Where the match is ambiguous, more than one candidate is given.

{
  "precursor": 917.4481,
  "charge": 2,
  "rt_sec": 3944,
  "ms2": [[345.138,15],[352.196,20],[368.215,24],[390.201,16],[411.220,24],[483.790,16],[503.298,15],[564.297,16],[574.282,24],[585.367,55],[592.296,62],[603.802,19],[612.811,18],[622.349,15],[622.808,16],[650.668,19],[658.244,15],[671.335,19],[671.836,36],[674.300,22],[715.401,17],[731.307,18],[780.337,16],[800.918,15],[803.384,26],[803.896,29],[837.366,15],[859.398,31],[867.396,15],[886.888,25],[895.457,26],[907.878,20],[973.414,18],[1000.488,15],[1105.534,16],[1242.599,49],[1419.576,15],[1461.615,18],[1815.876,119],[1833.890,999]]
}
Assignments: 585.367 y5, 1105.534 y9, 1242.599 y10 +H, 671.335 y11 2+ +V, 803.384 y13 2+ +TY, 592.296 b5, 973.414 b8 +HED, 1461.615 b12, 731.307 b12 2+, 574.282 b5-H2O, 564.297 a5, 1833.890 parent
Top candidate: EVTYVHEDFEPDLLK
How sure: 0.99
Mods: none
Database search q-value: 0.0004
Neutral mass: 1832.882 Da
Order not fixed by the main ion series: E1-V2, T3-Y4, E7-D8, F9-E10, P11-D12, L13-K15

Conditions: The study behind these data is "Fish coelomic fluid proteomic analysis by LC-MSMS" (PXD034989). The proteins were cleaved with trypsin. Spectra from timsTOF Pro.